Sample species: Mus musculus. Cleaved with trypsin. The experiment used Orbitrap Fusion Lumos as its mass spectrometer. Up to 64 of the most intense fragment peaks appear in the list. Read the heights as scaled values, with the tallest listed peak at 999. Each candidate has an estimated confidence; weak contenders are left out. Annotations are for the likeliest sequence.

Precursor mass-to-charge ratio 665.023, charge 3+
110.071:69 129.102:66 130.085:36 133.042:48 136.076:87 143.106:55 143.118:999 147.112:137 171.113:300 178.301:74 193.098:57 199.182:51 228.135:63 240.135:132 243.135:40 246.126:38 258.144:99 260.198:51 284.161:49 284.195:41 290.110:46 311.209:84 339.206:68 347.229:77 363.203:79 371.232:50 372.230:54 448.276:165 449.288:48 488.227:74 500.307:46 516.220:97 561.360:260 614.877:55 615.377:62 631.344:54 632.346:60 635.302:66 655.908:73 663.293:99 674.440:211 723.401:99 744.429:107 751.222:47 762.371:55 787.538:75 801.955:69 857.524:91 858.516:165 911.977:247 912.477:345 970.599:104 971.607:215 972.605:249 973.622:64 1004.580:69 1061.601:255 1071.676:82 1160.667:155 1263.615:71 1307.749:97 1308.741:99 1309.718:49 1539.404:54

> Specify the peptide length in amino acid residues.
Residue count: 19.

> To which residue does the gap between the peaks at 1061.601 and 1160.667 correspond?
Here the gap is 99.066, a match for valine (V) with its residue mass of 99.068.

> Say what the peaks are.
147.112 y1, 260.198 y2, 347.229 y3, 448.276 y4, 561.360 y5, 674.440 y6, 787.538 y7, 1004.580 y9, 1061.601 y10, 1160.667 y11, 1307.749 y12, 911.977 y17++, 171.113 b2, 228.135 b3, 129.102 y1-H2O, 130.085 y1-NH3, 143.118 a2, 110.071 imm. H, 133.042 imm. C(cam), 136.076 imm. Y, 912.477 y17++ 13C, 1308.741 y12 13C

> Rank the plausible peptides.
GLGYSAHFVGGC(cam)LIITSIK, 99%

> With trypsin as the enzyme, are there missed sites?
No, none.

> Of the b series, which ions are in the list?
b2 and b3.